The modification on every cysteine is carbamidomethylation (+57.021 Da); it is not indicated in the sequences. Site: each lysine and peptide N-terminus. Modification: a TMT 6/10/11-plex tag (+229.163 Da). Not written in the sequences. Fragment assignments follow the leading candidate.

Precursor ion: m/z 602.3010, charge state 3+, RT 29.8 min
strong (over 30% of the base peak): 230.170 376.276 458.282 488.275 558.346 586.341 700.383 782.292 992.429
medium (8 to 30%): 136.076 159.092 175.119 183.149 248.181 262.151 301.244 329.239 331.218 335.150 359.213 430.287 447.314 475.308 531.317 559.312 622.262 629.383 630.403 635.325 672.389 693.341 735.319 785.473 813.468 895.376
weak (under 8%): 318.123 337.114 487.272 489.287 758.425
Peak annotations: 175.12 [y1+], 230.17 [cleaved tag], 301.24 [a1+], 318.12 [y2-NH3+], 329.24 [b1+], 335.15 [y2+], 430.29 [a2+], 458.28 [b2+], 558.35 [a3+], 586.34 [b3+], 622.26 [y5+], 672.39 [a4+], 700.38 [b4+], 782.29 [y6+], 785.47 [a5+], 813.47 [b5+], 895.38 [y7+], 992.43 [y8+]
Candidate: VEQNLPLCGTECR (0.99)
Chemical formula: C71[13C]4H126N21[15N]O25S2
Calculated monoisotopic mass: 1803.8810 Da
Intensity explained: 65%
Cleavages seen: 10 of 12
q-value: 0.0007
Measured neutral mass: 1803.881 Da
Residues whose order the peaks leave open: G9-E11

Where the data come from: This sample is of Rattus norvegicus origin. The sample: material: whole brain. The digesting enzyme was trypsin. The instrument was Orbitrap Fusion, and the fragmentation method was HCD.